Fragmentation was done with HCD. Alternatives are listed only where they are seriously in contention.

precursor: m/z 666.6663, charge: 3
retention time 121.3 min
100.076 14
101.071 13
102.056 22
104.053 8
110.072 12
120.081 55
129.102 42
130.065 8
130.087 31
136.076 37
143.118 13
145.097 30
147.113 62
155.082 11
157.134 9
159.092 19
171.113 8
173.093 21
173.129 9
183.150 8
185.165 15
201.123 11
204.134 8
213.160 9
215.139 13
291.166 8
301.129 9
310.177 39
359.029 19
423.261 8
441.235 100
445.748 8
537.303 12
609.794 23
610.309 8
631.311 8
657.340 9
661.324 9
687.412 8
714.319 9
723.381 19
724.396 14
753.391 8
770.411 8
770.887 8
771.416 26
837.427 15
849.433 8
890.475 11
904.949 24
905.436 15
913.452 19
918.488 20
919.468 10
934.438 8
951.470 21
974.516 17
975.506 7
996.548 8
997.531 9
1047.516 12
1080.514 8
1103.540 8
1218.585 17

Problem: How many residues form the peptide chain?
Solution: Length: 17 residues.

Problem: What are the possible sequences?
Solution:
* ATQLRGGSFENNWNIYK 0.99

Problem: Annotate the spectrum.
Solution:
- imm Q, 101.071
- imm E, 102.056
- imm F, 120.081
- y1-H2O, 129.102
- y1-NH3, 130.087
- imm Y, 136.076
- a2, 145.097
- y1, 147.113
- b2-H2O, 155.082
- imm W, 159.092
- b2, 173.093
- int. NW, 301.129
- y2, 310.177
- y3, 423.261
- y4, 537.303
- y5, 723.381
- b8, 771.416
- y6, 837.427
- y14++, 849.433
- y15-NH3++, 904.949
- y15++, 913.452
- b9, 918.488
- y7-NH3, 934.438
- y7, 951.470
- b10, 1047.516
- y8, 1080.514